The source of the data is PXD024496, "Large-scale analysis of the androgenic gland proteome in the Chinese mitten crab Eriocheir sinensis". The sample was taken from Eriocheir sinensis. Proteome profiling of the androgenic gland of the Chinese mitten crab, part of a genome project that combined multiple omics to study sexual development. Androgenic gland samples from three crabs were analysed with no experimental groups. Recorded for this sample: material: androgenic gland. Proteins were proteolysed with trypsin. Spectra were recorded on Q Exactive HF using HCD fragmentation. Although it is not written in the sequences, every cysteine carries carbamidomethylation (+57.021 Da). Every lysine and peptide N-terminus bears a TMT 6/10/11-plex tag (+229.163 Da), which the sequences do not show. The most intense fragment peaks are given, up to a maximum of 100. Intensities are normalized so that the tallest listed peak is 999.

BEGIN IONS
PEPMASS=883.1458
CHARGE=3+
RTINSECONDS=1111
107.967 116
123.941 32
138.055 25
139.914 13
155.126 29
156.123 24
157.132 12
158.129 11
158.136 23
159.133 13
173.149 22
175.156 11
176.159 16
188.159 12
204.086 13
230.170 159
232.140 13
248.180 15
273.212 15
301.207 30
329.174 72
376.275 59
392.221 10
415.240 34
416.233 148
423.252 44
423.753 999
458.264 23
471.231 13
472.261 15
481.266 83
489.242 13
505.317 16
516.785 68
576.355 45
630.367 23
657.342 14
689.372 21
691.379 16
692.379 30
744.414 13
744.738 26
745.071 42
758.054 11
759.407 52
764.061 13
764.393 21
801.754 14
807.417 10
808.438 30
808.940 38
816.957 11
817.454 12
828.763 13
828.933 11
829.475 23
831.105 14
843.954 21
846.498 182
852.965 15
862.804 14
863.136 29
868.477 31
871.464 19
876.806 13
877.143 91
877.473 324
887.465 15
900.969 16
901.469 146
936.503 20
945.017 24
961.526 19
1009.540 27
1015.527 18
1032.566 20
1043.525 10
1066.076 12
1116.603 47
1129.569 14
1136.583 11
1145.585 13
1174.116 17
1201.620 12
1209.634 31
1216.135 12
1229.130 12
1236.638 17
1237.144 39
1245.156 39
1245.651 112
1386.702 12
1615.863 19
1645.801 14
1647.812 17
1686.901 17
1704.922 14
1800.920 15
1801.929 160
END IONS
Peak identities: 230.170 is tag ion; 273.212 is a1; 301.207 is b1; 376.275 is y1; 415.240 is y5-17^2; 416.233 is b2; 423.753 is y5^2; 471.231 is int NRAE; 472.261 is y6-18^2; 481.266 is y6^2; 505.317 is y2; 516.785 is y7^2; 576.355 is y3; 630.367 is b4; 744.738 is y15^3; 745.071 is y15^3+i; 759.407 is b5; 808.438 is b10^2; 808.940 is b10^2+i; 816.957 is y10^2; 817.454 is y10^2+i; 829.475 is y5-17; 843.954 is b11^2; 846.498 is y5; 877.143 is prec-18^3; 877.473 is prec-17^3; 887.465 is b6; 901.469 is b12^2; 936.503 is y12-17^2; 945.017 is y12^2; 961.526 is y6; 1009.540 is y13^2; 1015.527 is b7; 1032.566 is y7; 1066.076 is y14^2; 1116.603 is y15^2; 1129.569 is b8; 1136.583 is b16^2; 1174.116 is y16^2; 1615.863 is b10; 1686.901 is b11; 1801.929 is b12
Suggested sequence: ADTLEQQNKEAN(deam)NRAEK
Probability correct: 99%
Modifications: deamidation on N12 | Chemical formula: C102[13C]12H190N29[15N]3O39 | Monoisotopic mass: 2646.4182 Da | Residues whose order the peaks leave open: K9-E10, N13-R14